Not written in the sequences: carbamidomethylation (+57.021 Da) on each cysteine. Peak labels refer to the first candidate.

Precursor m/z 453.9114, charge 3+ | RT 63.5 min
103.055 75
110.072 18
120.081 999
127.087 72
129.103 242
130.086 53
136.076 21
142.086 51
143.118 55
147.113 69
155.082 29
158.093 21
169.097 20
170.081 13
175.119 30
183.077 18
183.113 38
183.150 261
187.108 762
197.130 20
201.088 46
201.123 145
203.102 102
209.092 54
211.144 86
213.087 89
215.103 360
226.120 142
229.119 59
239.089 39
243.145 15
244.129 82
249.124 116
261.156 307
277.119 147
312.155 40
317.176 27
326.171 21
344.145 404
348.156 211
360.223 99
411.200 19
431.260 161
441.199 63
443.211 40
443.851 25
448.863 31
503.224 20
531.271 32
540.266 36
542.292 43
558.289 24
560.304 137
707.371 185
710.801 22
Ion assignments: y1 (147.113) | y2 (261.156) | y3 (360.223) | y4 (431.260) | y5 (560.304) | y6 (707.371) | b2 (215.103) | b3 (344.145) | b4 (443.211) | b5 (540.266) | y1-H2O (129.103) | y1-NH3 (130.086) | y2-H2O (243.145) | y2-NH3 (244.129) | y5-H2O (542.292) | a2 (187.108) | int(EA-H2O) (183.077) | int(PI-CO) (183.150) | int(VP) (197.130) | int(EA) (201.088) | int(VE-CO) (201.123) | int(PI) (211.144) | int(VE) (229.119) | int(FE-CO) (249.124) | int(FE) (277.119) | int(EVP) (326.171) | int(FEA) (348.156) | int(PIFEA) (558.289) | imm F (120.081)
Sequence: DVEVPIFEAVNK, 0.99
Precursor mass error: +3.1 ppm; Explained intensity: 82%; Protein: D-lactate dehydrogenase (HMPREF9195_01426, A0AA87NM46); Residues: 10-21

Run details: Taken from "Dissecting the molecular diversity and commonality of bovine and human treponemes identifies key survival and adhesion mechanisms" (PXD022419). Recorded for this sample: material: cell pellet. Proteolysis: trypsin. Source instrument: Q Exactive.